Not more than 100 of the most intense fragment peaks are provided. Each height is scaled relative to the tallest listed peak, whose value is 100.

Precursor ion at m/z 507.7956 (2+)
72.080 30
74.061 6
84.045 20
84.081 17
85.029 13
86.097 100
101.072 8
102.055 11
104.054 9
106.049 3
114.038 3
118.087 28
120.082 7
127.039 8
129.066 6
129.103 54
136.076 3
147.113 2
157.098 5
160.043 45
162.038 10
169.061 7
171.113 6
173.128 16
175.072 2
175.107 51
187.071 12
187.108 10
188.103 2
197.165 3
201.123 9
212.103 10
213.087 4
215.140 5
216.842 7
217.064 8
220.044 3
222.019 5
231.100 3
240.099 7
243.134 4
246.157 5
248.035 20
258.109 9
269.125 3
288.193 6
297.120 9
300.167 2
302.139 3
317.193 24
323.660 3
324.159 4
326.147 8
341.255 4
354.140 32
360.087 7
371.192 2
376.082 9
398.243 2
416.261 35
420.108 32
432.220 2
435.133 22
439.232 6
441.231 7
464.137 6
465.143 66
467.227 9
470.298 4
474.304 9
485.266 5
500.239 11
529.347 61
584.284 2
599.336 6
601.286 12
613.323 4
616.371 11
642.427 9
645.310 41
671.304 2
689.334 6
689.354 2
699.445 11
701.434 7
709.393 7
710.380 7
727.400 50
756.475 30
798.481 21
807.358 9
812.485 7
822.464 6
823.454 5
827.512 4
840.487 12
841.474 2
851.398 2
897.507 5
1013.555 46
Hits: {"KVLEEQIGV": "high, 99%"}
Chemical formula: C45H79N11O15
Calculated mass: 1013.5757 Da
Explained intensity: 31%
Organism: Homo sapiens
Order not fixed by the main ion series: K1-L3
Explained peaks:
- imm. V, 72.080
- imm. E-18, 84.045
- imm. K-17, 84.081
- imm. L/I, 86.097
- imm. Q, 101.072
- imm. E, 102.055
- y1, 118.087
- y2-18, 157.098
- y2, 175.107
- y3, 288.193
- b3, 341.255
- internal-EQI, 371.192
- y4-18, 398.243
- b4, 470.298
- internal-LEEQ, 500.239
- b5, 599.336
- b6-18, 709.393
- b6-17, 710.380
- b6, 727.400
- a7, 812.485
- b7-18, 822.464
- b7-17, 823.454
- b7, 840.487
- b8, 897.507

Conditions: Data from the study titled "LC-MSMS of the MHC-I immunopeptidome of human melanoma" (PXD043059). The sample was taken from Homo sapiens. Experimental condition: extract: MHC class I immunoprecipitated peptides. Proteolytic digestion was not part of the sample preparation. The instrument in this experiment was orbitrap.